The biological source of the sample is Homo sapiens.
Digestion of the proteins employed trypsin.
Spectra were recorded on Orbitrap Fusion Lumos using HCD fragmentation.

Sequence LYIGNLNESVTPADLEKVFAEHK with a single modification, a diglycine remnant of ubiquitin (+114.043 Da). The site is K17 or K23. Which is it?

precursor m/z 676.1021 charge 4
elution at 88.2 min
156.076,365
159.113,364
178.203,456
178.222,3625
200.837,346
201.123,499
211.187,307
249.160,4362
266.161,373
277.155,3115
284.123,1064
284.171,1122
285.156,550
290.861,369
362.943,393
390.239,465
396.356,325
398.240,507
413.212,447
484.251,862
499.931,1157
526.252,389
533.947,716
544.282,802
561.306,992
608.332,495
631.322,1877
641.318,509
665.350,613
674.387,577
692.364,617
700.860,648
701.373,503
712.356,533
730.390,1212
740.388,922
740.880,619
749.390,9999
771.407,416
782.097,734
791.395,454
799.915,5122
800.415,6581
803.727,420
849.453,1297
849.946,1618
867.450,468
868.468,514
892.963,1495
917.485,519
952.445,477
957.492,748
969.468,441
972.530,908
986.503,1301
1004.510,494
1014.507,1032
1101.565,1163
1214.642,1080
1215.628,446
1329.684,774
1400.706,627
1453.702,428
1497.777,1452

The modification resides on K17; written in full, LYIGNLNESVTPADLEK[GG]VFAEHK. The signal assigned to y2 at 284.171, y5 at 631.322 and y6 at 730.390 is compatible with K17 and not with K23.

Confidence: confident, 99%
Annotated peaks:
y2	284.171
y3	413.212
y4	484.251
y5	631.322
y6	730.390
y7	972.530
y8	1101.565
y9	1214.642
y10	1329.684
y10^2	665.350
y11	1400.706
y11^2	700.860
y12	1497.777
y12^2	749.390
y12^3	499.931
y13^2	799.915
y14^2	849.453
y15^2	892.963
y16^2	957.492
y17^2	1014.507
b2	277.155
b3	390.239
b5	561.306
b6	674.387
b8	917.485
b9	1004.510
b17^2	986.503
y2-H2O	266.161
y12-H2O^2	740.388
y12-NH3^2	740.880
y13-NH3^2	791.395
b5-NH3	544.282
b7-NH3	771.407
a2	249.160
internal VT	201.123
internal PAD	284.123
internal IGN	285.156
internal IGNL	398.240
internal PADLE	526.252
y13^2 iso1	800.415